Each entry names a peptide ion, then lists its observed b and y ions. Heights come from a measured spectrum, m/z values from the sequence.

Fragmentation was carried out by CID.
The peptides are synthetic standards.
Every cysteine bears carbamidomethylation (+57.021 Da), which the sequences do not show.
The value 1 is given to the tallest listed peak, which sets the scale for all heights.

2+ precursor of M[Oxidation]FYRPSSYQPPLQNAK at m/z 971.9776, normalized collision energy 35
(295.111, 0.01) [b2];
(332.193, 0.03) [y3];
(448.253, 0.01) [y8(2+)];
(458.174, 0.01) [b3];
(460.251, 0.03) [y4];
(524.732, 0.01) [b8(2+)];
(529.785, 0.01) [y9(2+)];
(573.301, 0.02) [y10(2+)];
(573.336, 0.02) [y5];
(588.761, 0.01) [b9(2+)];
(614.276, 0.06) [b4];
(637.287, 0.01) [b10(2+)];
(665.344, 0.01) [y12(2+)];
(670.388, 0.07) [y6];
(685.814, 0.01) [b11(2+)];
(711.328, 0.01) [b5];
(742.356, 0.01) [b12(2+)];
(743.394, 0.03) [y13(2+)];
(767.441, 1.00) [y7];
(798.360, 0.02) [b6];
(806.385, 0.01) [b13(2+)];
(824.926, 0.02) [y14(2+)];
(863.406, 0.03) [b14(2+)];
(885.392, 0.02) [b7];
(895.500, 0.02) [y8];
(898.925, 0.13) [b15(2+)];
(1048.456, 0.09) [b8];
(1058.563, 0.02) [y9];
(1145.595, 0.02) [y10];
(1176.514, 0.93) [b9];
(1232.627, 0.01) [y11];
(1273.567, 0.03) [b10];
(1329.680, 0.10) [y12];
(1370.620, 0.01) [b11];
(1483.704, 0.06) [b12];
(1485.781, 0.03) [y13];
(1611.762, 0.05) [b13];
(1648.844, 0.01) [y14];
(1725.805, 0.01) [b14];
(1796.842, 0.01) [b15]

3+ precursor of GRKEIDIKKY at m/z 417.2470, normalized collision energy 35
(182.081, 0.16) [y1];
(214.130, 0.04) [b2];
(219.639, 0.01) [y3(2+)];
(236.137, 0.04) [b4(2+)];
(276.181, 1.00) [y4(2+)];
(292.679, 0.12) [b5(2+)];
(310.176, 0.15) [y2];
(333.695, 0.06) [y5(2+)];
(342.225, 0.12) [b3];
(350.193, 0.40) [b6(2+)];
(390.237, 0.35) [y6(2+)];
(406.735, 0.04) [b7(2+)];
(438.271, 0.18) [y3];
(454.758, 0.01) [y7(2+)];
(470.782, 0.56) [b8(2+)];
(471.267, 0.56) [b4];
(518.805, 0.02) [y8(2+)];
(534.830, 0.32) [b9(2+)];
(551.355, 0.20) [y4];
(584.352, 0.06) [b5];
(596.856, 0.01) [y9(2+)];
(666.382, 0.13) [y5];
(699.378, 0.55) [b6];
(779.466, 0.01) [y6];
(812.462, 0.10) [b7];
(908.509, 0.01) [y7];
(940.557, 0.06) [b8]

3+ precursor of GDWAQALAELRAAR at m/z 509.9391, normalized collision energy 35
(159.100, 0.05) [y3(2+)];
(173.056, 0.02) [b2];
(175.119, 0.01) [y1];
(237.151, 0.01) [y4(2+)];
(246.156, 0.01) [y2];
(293.693, 0.06) [y5(2+)];
(317.193, 0.01) [y3];
(358.214, 0.13) [y6(2+)];
(359.135, 0.13) [b3];
(393.733, 0.27) [y7(2+)];
(430.172, 0.17) [b4];
(450.275, 0.18) [y8(2+)];
(473.294, 0.01) [y4];
(485.793, 0.45) [y9(2+)];
(549.823, 1.00) [y10(2+)];
(558.231, 0.06) [b5];
(585.341, 0.61) [y11(2+)];
(606.312, 0.01) [b11(2+)];
(629.268, 0.05) [b6];
(641.831, 0.01) [b12(2+)];
(678.381, 0.49) [y12(2+)];
(715.421, 0.01) [y6];
(742.352, 0.05) [b7];
(813.389, 0.03) [b8];
(942.432, 0.01) [b9];
(1055.516, 0.01) [b10]

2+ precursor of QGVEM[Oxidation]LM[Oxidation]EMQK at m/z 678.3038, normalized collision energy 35
(275.171, 0.17) [y2];
(285.156, 0.12) [b3];
(398.191, 0.03) [y6(2+)];
(406.212, 0.34) [y3];
(414.198, 0.07) [b4];
(471.708, 0.09) [y7(2+)];
(535.254, 0.70) [y4];
(536.230, 0.31) [y8(2+)];
(561.234, 0.15) [b5];
(585.764, 0.11) [y9(2+)];
(614.275, 1.00) [y10(2+)];
(682.290, 0.22) [y5];
(795.374, 0.60) [y6];
(821.353, 0.07) [b7];
(942.409, 0.68) [y7];
(950.396, 0.10) [b8];
(1071.452, 0.34) [y8];
(1081.436, 0.10) [b9];
(1170.520, 0.09) [y9];
(1209.495, 0.17) [b10];
(1227.542, 0.26) [y10]

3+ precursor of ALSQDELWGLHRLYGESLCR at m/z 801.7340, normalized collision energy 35
(272.160, 0.01) [b3];
(335.150, 0.01) [y2];
(361.169, 0.01) [y6(2+)];
(400.219, 0.02) [b4];
(448.234, 0.01) [y3];
(499.242, 0.01) [y8(2+)];
(515.246, 0.06) [b5];
(535.266, 0.13) [y4];
(577.293, 0.29) [y9(2+)];
(644.289, 0.04) [b6];
(645.822, 0.50) [y10(2+)];
(664.308, 0.04) [y5];
(702.364, 0.16) [y11(2+)];
(703.862, 0.22) [b12(2+)];
(721.330, 0.29) [y6];
(730.875, 1.00) [y12(2+)];
(757.373, 0.05) [b7];
(760.404, 0.33) [b13(2+)];
(823.915, 0.89) [y13(2+)];
(841.936, 0.20) [b14(2+)];
(870.447, 0.04) [b15(2+)];
(880.457, 0.46) [y14(2+)];
(884.393, 0.26) [y7];
(943.452, 0.07) [b8];
(944.978, 0.29) [y15(2+)];
(978.484, 0.04) [b17(2+)];
(997.477, 0.15) [y8];
(1000.473, 0.05) [b9];
(1002.491, 0.85) [y16(2+)];
(1035.026, 0.02) [b18(2+)];
(1066.521, 0.39) [y17(2+)];
(1113.557, 0.08) [b10];
(1115.042, 0.05) [b19(2+)];
(1166.579, 0.01) [y19(2+)];
(1250.616, 0.08) [b11];
(1290.637, 0.01) [y10]

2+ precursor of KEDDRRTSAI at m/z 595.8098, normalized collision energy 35
(203.139, 0.02) [y2];
(258.145, 0.11) [b2];
(274.164, 0.02) [y5(2+)];
(290.171, 0.02) [y3];
(352.214, 0.03) [y6(2+)];
(373.172, 0.03) [b3];
(391.219, 0.03) [y4];
(451.228, 0.03) [b7(2+)];
(467.241, 0.07) [y8(2+)];
(488.199, 0.05) [b4];
(530.263, 0.50) [b9(2+)];
(547.320, 0.13) [y5];
(644.300, 0.02) [b5];
(703.421, 0.03) [y6];
(800.401, 0.05) [b6];
(818.448, 0.11) [y7];
(901.449, 0.01) [b7];
(933.475, 0.10) [y8];
(988.481, 0.03) [b8];
(1059.518, 0.04) [b9];
(1062.517, 1.00) [y9]

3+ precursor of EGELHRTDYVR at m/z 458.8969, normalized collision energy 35
(175.119, 0.05) [y1];
(187.071, 0.03) [b2];
(219.129, 0.01) [y3(2+)];
(274.187, 0.03) [y2];
(283.632, 0.01) [b5(2+)];
(316.114, 0.10) [b3];
(327.166, 0.01) [y5(2+)];
(361.683, 0.03) [b6(2+)];
(405.217, 0.57) [y6(2+)];
(412.206, 0.07) [b7(2+)];
(429.198, 0.03) [b4];
(437.251, 1.00) [y3];
(469.720, 0.05) [b8(2+)];
(473.746, 0.98) [y7(2+)];
(530.288, 0.27) [y8(2+)];
(551.252, 0.03) [b9(2+)];
(552.278, 0.08) [y4];
(566.257, 0.09) [b5];
(594.810, 0.20) [y9(2+)];
(600.786, 0.06) [b10(2+)];
(623.320, 0.18) [y10(2+)];
(653.325, 0.12) [y5];
(722.358, 0.01) [b6];
(809.426, 0.01) [y6];
(823.406, 0.01) [b7];
(1059.569, 0.01) [y8]

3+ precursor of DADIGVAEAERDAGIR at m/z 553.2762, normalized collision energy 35
(173.116, 0.01) [y3(2+)];
(175.119, 0.01) [y1];
(187.071, 0.06) [b2];
(266.148, 0.01) [y5(2+)];
(288.203, 0.01) [y2];
(302.098, 0.20) [b3];
(344.198, 0.02) [y6(2+)];
(345.224, 0.02) [y3];
(408.720, 0.03) [y7(2+)];
(415.182, 0.18) [b4];
(416.262, 0.06) [y4];
(444.238, 0.04) [y8(2+)];
(472.204, 0.05) [b5];
(508.760, 0.08) [y9(2+)];
(531.289, 0.03) [y5];
(544.278, 0.16) [y10(2+)];
(564.270, 0.01) [b11(2+)];
(571.272, 0.07) [b6];
(593.812, 0.11) [y11(2+)];
(621.784, 0.01) [b12(2+)];
(622.323, 1.00) [y12(2+)];
(642.309, 0.03) [b7];
(657.302, 0.02) [b13(2+)];
(678.865, 0.40) [y13(2+)];
(685.813, 0.01) [b14(2+)];
(687.390, 0.01) [y6];
(736.379, 0.84) [y14(2+)];
(742.355, 0.01) [b15(2+)];
(771.352, 0.01) [b8];
(771.897, 0.01) [y15(2+)];
(816.432, 0.01) [y7];
(842.389, 0.01) [b9];
(971.432, 0.01) [b10];
(1087.549, 0.01) [y10]

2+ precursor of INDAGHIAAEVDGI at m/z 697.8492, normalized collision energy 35
(228.134, 0.04) [b2];
(304.150, 0.22) [y3];
(343.161, 0.07) [b3];
(361.185, 0.01) [b7(2+)];
(396.704, 0.02) [b8(2+)];
(403.219, 0.20) [y4];
(414.198, 0.08) [b4];
(432.222, 0.01) [b9(2+)];
(471.220, 0.02) [b5];
(491.254, 0.01) [y10(2+)];
(496.743, 0.22) [b10(2+)];
(532.261, 0.28) [y5];
(546.278, 0.18) [b11(2+)];
(584.286, 0.05) [y12(2+)];
(603.791, 0.89) [b12(2+)];
(608.279, 0.39) [b6];
(632.302, 0.69) [b13(2+)];
(641.307, 0.08) [y13(2+)];
(674.336, 0.29) [y7];
(721.363, 0.26) [b7];
(787.420, 0.05) [y8];
(792.400, 0.54) [b8];
(863.437, 0.61) [b9];
(924.479, 0.03) [y9];
(981.500, 0.09) [y10];
(992.480, 0.98) [b10];
(1052.537, 0.08) [y11];
(1091.548, 1.00) [b11];
(1167.564, 0.10) [y12];
(1206.575, 0.15) [b12];
(1263.596, 0.08) [b13];
(1281.607, 0.01) [y13]

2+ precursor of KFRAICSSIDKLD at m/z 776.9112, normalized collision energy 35
(247.129, 0.01) [y2];
(276.171, 0.01) [b2];
(375.224, 0.09) [y3];
(389.203, 0.01) [y7(2+)];
(432.231, 0.02) [b7(2+)];
(432.272, 0.02) [b3];
(469.218, 0.01) [y8(2+)];
(490.251, 0.04) [y4];
(503.309, 0.02) [b4];
(532.289, 0.04) [b9(2+)];
(561.279, 0.02) [y10(2+)];
(589.803, 0.21) [b10(2+)];
(603.335, 0.02) [y5];
(616.393, 0.09) [b5];
(639.330, 0.03) [y11(2+)];
(653.850, 0.22) [b11(2+)];
(690.367, 0.02) [y6];
(710.392, 1.00) [b12(2+)];
(863.456, 0.01) [b7];
(937.430, 0.02) [y8];
(950.488, 0.02) [b8];
(1050.514, 0.02) [y9];
(1063.572, 0.09) [b9];
(1121.551, 0.01) [y10];
(1178.599, 0.22) [b10];
(1277.652, 0.01) [y11];
(1306.694, 0.02) [b11];
(1424.720, 0.02) [y12]

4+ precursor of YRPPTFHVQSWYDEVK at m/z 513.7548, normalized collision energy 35
(147.113, 0.01) [y1];
(188.116, 0.01) [y3(2+)];
(209.116, 0.01) [b3(2+)];
(246.181, 0.08) [y2];
(257.642, 0.01) [b4(2+)];
(300.489, 0.02) [b7(3+)];
(308.166, 0.03) [b5(2+)];
(320.172, 0.02) [b2];
(327.161, 0.23) [y5(2+)];
(333.512, 0.01) [b8(3+)];
(375.224, 0.06) [y3];
(376.198, 0.03) [b9(3+)];
(405.209, 0.07) [b10(3+)];
(417.224, 0.03) [b3];
(420.200, 0.06) [y6(2+)];
(430.875, 0.03) [y10(3+)];
(450.230, 0.04) [b7(2+)];
(463.716, 0.04) [y7(2+)];
(467.235, 0.41) [b11(3+)];
(479.898, 0.03) [y11(3+)];
(490.251, 0.69) [y4];
(499.764, 0.15) [b8(2+)];
(514.277, 0.01) [b4];
(521.589, 0.02) [b12(3+)];
(559.932, 0.03) [b13(3+)];
(563.793, 0.19) [b9(2+)];
(577.280, 0.02) [y9(2+)];
(578.282, 0.02) [y14(3+)];
(607.309, 0.58) [b10(2+)];
(615.325, 0.11) [b5];
(630.316, 0.03) [y15(3+)];
(653.314, 1.00) [y5];
(700.349, 0.51) [b11(2+)];
(719.344, 0.05) [y11(2+)];
(762.393, 0.01) [b6];
(769.867, 0.01) [y12(2+)];
(818.394, 0.02) [y13(2+)];
(839.393, 0.04) [y6];
(839.394, 0.04) [b13(2+)];
(866.920, 0.01) [y14(2+)];
(899.452, 0.01) [b7];
(903.915, 0.03) [b14(2+)];
(926.425, 0.01) [y7];
(998.521, 0.01) [b8];
(1054.484, 0.01) [y8]

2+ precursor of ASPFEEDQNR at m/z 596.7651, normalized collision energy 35
(175.119, 0.01) [y1];
(256.129, 0.01) [b3];
(289.162, 0.01) [y2];
(403.198, 0.01) [b4];
(417.220, 0.01) [y3];
(469.204, 0.01) [y7(2+)];
(517.731, 1.00) [y8(2+)];
(532.240, 0.04) [b5];
(532.247, 0.04) [y4];
(561.247, 0.02) [y9(2+)];
(661.283, 0.05) [b6];
(661.290, 0.05) [y5];
(776.310, 0.01) [b7];
(790.333, 0.04) [y6];
(904.368, 0.01) [b8];
(937.401, 0.01) [y7];
(1018.411, 0.01) [b9];
(1034.454, 0.02) [y8];
(1121.486, 0.01) [y9]

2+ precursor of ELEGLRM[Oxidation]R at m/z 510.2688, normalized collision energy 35
(175.119, 0.01) [y1];
(243.134, 0.01) [b2];
(296.173, 0.01) [y4(2+)];
(322.154, 0.01) [y2];
(324.684, 0.05) [y5(2+)];
(372.177, 0.01) [b3];
(389.205, 0.01) [y6(2+)];
(423.213, 0.01) [b7(2+)];
(429.198, 0.01) [b4];
(445.747, 0.07) [y7(2+)];
(478.255, 1.00) [y3];
(542.282, 0.01) [b5];
(591.340, 0.01) [y4];
(648.361, 0.01) [y5];
(698.383, 0.01) [b6];
(777.404, 0.01) [y6];
(845.419, 0.01) [b7];
(890.488, 0.01) [y7]